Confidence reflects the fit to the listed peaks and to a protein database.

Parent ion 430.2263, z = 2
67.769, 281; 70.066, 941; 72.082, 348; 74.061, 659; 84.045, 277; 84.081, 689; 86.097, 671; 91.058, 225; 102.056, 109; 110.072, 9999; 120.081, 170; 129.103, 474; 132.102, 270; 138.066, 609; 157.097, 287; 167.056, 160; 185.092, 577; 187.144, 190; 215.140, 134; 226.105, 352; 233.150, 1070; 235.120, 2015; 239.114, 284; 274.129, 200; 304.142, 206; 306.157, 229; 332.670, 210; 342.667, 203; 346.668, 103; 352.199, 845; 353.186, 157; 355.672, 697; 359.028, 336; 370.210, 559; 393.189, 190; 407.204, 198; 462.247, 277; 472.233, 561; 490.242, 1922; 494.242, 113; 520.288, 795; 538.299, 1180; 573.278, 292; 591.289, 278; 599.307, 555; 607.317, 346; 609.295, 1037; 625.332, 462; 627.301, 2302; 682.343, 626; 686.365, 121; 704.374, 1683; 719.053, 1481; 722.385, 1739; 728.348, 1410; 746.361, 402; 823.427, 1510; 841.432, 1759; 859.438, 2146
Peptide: HPSPAHTL (0.99)
Theoretical neutral mass: 858.4348 Da; Error: +3.8 ppm; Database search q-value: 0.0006; Protein match: Protein N-terminal asparagine amidohydrolase (NTAN1, Q96AB6); Residues: 278-285; Organism: Homo sapiens
Matched peaks: 70.066: Imm-P; 74.061: Imm-T; 86.097: Imm-L/I; 110.072: Imm-H; 132.102: y1; 157.097: internal PS-CO; 185.092: internal PS; 215.140: y2-H2O; 233.150: y2; 235.120: b2; 239.114: internal HT; 304.142: b3-H2O; 306.157: internal PAH; 352.199: y3-H2O; 353.186: internal PSPA; 355.672: b7-H2O^2; 370.210: y3; 393.189: internal SPAH; 407.204: internal PAHT; 462.247: a5; 472.233: b5-H2O; 490.242: b5; 520.288: y5-H2O; 538.299: y5; 591.289: internal PSPAHT; 599.307: a6; 607.317: y6-H2O; 609.295: b6-H2O; 625.332: y6; 627.301: b6; 704.374: y7-H2O; 722.385: y7; 728.348: b7

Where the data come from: Biological source: Homo sapiens. Which protease was used? None; the peptides were measured undigested. Mass spectrometer: orbitrap.